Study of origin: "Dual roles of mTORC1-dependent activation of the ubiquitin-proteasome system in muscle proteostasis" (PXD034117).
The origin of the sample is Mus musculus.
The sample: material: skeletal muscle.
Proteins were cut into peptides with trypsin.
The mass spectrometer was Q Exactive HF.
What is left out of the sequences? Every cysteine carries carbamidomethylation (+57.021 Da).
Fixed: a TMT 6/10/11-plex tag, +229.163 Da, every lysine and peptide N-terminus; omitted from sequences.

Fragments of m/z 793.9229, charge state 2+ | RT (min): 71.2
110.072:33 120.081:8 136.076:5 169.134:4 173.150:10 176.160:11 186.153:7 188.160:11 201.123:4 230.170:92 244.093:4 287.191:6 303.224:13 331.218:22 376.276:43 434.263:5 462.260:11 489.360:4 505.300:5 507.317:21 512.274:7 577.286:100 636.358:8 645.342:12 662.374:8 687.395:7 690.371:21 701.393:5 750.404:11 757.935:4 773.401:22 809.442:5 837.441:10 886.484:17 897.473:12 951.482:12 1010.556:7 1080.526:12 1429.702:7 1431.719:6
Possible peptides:
1. TMDIFNEMK (99%)
Modified residues: only the fixed ones
Formula: C64[13C]8H117N13[15N]2O20S2
Calculated mass: 1585.8250 Da
Precursor mass error: +3.9 ppm
Matched intensity: 69%
Bond coverage: 8 of 8
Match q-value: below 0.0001
From protein: Reticulon-4 (Rtn4, Q99P72)
Neutral mass: 1585.831 Da
Order not shown by the fragments: none
Annotation:
ion	m/z
imm F	120.081
cleaved tag	230.170
int. NE	244.093
a1	303.224
b1	331.218
y1	376.276
a2	434.263
b2	462.260
y2	507.317
b3	577.286
y3	636.358
a4	662.374
b4	690.371
y4	750.404
a5	809.442
b5	837.441
y5	897.473
b6	951.482
y6	1010.556
b7	1080.526